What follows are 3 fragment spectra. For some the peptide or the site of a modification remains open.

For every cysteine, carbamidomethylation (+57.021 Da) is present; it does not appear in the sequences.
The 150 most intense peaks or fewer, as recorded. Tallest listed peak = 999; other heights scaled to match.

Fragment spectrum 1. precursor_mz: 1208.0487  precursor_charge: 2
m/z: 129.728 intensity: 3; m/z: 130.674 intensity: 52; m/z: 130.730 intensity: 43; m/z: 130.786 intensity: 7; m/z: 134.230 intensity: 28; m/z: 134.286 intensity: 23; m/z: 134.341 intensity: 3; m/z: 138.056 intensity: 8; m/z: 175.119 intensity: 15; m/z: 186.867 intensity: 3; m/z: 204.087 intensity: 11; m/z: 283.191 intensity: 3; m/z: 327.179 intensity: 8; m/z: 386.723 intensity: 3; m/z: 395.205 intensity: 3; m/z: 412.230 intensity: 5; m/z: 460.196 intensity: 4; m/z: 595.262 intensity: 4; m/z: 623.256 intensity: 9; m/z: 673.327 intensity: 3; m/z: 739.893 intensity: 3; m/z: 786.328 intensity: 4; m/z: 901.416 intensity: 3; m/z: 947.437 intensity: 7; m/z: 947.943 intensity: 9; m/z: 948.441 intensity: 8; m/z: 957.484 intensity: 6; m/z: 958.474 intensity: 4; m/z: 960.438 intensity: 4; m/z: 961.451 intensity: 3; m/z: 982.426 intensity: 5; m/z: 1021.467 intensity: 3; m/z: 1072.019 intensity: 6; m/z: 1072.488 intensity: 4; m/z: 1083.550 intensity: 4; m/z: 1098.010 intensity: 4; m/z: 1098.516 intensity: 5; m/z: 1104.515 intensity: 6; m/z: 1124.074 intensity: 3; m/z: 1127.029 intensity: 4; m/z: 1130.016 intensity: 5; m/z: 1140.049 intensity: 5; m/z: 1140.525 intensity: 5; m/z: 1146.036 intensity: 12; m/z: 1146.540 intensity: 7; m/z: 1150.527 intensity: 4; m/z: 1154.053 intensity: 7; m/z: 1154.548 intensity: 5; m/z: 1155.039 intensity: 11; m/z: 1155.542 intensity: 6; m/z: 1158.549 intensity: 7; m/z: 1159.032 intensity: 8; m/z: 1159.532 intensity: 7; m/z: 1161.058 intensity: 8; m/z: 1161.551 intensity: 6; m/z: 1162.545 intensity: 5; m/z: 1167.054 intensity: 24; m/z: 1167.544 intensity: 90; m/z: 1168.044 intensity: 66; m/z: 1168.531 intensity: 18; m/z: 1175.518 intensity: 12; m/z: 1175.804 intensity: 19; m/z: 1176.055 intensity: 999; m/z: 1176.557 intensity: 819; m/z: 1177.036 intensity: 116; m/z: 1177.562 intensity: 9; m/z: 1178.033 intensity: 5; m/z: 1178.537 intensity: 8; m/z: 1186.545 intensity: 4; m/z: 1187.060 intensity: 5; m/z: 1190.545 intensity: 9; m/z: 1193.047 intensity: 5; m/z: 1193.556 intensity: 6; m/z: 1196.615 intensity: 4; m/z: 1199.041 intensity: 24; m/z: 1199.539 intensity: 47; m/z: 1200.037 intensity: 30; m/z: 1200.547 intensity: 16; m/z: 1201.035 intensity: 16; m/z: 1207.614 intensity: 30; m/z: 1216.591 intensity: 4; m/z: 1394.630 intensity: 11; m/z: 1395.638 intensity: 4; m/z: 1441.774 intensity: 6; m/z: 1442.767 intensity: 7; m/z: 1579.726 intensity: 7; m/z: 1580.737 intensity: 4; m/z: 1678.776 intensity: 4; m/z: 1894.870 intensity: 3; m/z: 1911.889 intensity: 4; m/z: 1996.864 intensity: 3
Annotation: 175.119 y1; 412.230 y4-CH4SO; 460.196 b4; 595.262 a5; 623.256 b5; 673.327 y7-CH4SO; 786.328 b6; 1021.467 y10; 1150.527 y11; 1176.055 p-CH4SO++; 1176.557 p-CH4SO++ iso1; 1199.041 p-H2O++; 1199.539 p-NH3++; 1200.037 p-NH3++ iso1; 1200.547 p-NH3++ iso2; 1394.630 b11; 1395.638 b11 iso1; 1678.776 b14; 1996.864 b18
Likeliest peptide: [Gln->pyro-Glu]-QPHNYYSHRVENVASSSGPM[Oxidation]R
Reliability: uncertain, 60%

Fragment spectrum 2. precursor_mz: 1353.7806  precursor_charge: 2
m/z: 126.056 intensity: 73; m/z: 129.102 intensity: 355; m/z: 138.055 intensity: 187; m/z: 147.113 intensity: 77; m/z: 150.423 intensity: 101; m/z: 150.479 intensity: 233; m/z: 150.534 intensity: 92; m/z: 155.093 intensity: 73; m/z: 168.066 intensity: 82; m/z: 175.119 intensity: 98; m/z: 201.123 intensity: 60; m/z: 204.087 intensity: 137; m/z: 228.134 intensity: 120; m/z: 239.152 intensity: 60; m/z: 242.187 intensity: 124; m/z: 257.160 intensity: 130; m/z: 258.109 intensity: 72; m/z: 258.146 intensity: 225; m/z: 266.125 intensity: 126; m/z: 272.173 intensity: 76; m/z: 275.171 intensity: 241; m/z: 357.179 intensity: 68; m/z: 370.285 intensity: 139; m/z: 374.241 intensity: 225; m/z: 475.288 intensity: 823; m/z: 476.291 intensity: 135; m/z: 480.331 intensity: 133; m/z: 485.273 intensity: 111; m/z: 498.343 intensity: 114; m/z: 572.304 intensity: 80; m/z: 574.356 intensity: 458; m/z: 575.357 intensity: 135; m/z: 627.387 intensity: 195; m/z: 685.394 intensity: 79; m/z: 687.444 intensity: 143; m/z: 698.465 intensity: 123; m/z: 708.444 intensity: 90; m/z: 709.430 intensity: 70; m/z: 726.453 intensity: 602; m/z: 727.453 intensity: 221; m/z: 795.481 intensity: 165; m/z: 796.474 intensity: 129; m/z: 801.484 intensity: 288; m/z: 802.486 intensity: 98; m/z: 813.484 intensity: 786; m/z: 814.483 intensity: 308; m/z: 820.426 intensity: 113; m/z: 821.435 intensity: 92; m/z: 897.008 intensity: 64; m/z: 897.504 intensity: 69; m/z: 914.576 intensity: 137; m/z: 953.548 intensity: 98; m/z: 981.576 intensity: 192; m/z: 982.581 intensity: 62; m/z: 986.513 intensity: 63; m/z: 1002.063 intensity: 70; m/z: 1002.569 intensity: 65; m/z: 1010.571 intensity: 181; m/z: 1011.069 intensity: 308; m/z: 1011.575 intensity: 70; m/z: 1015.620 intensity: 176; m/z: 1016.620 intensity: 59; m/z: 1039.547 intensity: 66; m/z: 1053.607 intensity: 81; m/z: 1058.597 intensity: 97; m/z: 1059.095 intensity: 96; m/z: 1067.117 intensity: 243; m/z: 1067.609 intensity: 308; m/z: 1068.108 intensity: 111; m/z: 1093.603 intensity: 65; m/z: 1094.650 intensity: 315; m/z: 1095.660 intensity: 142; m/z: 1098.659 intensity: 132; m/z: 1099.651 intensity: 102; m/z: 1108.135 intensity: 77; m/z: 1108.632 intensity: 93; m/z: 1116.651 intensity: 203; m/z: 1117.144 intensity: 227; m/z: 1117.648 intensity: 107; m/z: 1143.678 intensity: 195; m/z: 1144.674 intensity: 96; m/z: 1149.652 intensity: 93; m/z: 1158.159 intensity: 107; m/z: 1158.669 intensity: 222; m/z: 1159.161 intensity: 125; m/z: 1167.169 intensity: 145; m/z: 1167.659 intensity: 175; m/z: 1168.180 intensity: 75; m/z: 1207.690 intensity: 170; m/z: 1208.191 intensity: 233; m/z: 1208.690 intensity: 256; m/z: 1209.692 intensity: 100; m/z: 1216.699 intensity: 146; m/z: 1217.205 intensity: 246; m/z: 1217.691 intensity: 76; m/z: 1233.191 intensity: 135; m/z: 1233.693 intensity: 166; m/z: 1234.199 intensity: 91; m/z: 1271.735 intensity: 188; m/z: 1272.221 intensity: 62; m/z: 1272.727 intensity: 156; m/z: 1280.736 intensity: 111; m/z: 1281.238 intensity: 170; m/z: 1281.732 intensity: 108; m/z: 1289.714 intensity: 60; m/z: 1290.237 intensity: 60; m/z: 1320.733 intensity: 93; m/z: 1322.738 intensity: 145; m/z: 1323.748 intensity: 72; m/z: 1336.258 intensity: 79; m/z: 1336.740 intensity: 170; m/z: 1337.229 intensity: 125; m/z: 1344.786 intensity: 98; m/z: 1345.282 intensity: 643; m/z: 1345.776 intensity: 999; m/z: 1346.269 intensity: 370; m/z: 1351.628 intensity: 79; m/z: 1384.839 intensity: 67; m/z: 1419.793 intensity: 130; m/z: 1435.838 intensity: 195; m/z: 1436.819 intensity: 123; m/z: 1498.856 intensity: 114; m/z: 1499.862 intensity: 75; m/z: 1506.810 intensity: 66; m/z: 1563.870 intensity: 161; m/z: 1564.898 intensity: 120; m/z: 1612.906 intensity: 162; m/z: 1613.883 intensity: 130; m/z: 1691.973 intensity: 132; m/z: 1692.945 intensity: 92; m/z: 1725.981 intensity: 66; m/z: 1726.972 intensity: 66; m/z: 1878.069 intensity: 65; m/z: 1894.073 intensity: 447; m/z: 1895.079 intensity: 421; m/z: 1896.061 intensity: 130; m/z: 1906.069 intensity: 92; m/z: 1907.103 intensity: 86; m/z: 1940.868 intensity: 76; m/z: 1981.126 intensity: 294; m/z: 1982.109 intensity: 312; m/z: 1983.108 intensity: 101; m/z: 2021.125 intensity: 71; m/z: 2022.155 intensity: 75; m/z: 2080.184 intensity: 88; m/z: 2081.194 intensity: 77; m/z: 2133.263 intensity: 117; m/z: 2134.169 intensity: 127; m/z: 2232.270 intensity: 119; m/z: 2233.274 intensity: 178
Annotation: 129.102 y1-H2O; 147.113 y1; 201.123 int VT; 228.134 int LN; 242.187 b2; 257.160 y2-H2O; 258.109 int QE; 258.146 y2-NH3; 275.171 y2; 357.179 int QEV; 370.285 b3; 374.241 y3; 475.288 y4; 476.291 y4 iso1; 480.331 b4-H2O; 485.273 int KQEV; 498.343 b4; 574.356 y5; 575.357 y5 iso1; 627.387 b5; 687.444 y6; 708.444 b6-H2O; 709.430 b6-NH3; 726.453 b6; 727.453 b6 iso1; 795.481 b7-H2O; 796.474 b7-NH3; 801.484 y7; 802.486 y7 iso1; 813.484 b7; 814.483 b7 iso1; 897.008 b16++; 897.504 b16++ iso1; 914.576 y8; 953.548 b17++; 981.576 b9; 982.581 b9 iso1; 1002.063 b18-NH3++; 1002.569 b18-NH3++ iso1; 1010.571 b18++; 1011.069 b18++ iso1; 1011.575 b18++ iso2; 1015.620 y9; 1016.620 y9 iso1; 1058.597 b19-NH3++; 1059.095 b19-NH3++ iso1; 1067.117 b19++; 1067.609 b19++ iso1; 1068.108 b19++ iso2; 1094.650 b10; 1095.660 b10 iso1; 1108.135 b20-NH3++; 1108.632 b20-NH3++ iso1; 1116.651 b20++; 1117.144 b20++ iso1; 1117.648 b20++ iso2; 1143.678 y10; 1144.674 y10 iso1; 1158.159 b21-H2O++; 1158.669 b21-NH3++; 1167.169 b21++; 1207.690 b22-H2O++; 1208.191 b22-H2O++ iso1; 1208.690 b22-H2O++ iso2; 1216.699 b22++; 1217.205 b22++ iso1; 1233.191 y22++; 1233.693 y22++ iso1; 1234.199 y22++ iso2; 1271.735 y11; 1272.221 b23-NH3++; 1272.727 b23-NH3++ iso1; 1280.736 b23++; 1281.238 b23++ iso1; 1281.732 b23++ iso2; 1289.714 y23++; 1322.738 b12; 1323.748 b12 iso1; 1344.786 p-H2O++; 1345.282 p-NH3++; 1345.776 p-NH3++ iso1; 1346.269 p-NH3++ iso2; 1384.839 y12; 1435.838 b13; 1498.856 y13; 1499.862 y13 iso1; 1563.870 b14; 1612.906 y14; 1691.973 b15; 1725.981 y15; 1726.972 y15 iso1; 1894.073 y17; 1895.079 y17 iso1; 1906.069 b17; 1981.126 y18; 2080.184 y19; 2081.194 y19 iso1; 2232.270 b20; 2233.274 b20 iso1
Likeliest peptide: KLKQEVSPALNNLQQTLNIVTVQK
Reliability: secure, 99%
Cleavages seen: 22 of 23
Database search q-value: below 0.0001
Protein's organism: Homo sapiens

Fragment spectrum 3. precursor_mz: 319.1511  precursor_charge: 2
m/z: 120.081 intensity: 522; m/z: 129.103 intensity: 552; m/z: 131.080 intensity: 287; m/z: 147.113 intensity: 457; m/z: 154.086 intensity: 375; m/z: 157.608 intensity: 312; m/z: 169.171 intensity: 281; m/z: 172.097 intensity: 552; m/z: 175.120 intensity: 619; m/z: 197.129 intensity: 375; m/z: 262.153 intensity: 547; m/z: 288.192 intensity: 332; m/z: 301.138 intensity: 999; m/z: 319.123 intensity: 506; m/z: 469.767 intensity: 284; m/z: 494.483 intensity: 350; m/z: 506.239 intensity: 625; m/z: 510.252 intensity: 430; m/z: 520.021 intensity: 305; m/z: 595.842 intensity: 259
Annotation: none
Likeliest peptide: no peptide assigned

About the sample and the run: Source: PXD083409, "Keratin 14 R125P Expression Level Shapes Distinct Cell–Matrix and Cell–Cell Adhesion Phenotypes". Sample origin: Homo sapiens. Experimental condition: material: integrin adhesion complexes from keratinocytes; time: 72 h culture; extract: DTBP-crosslinked integrin adhesion complex isolation, in-gel trypsin digestion. Proteolytic enzyme: trypsin. These spectra were measured on Q Exactive HF.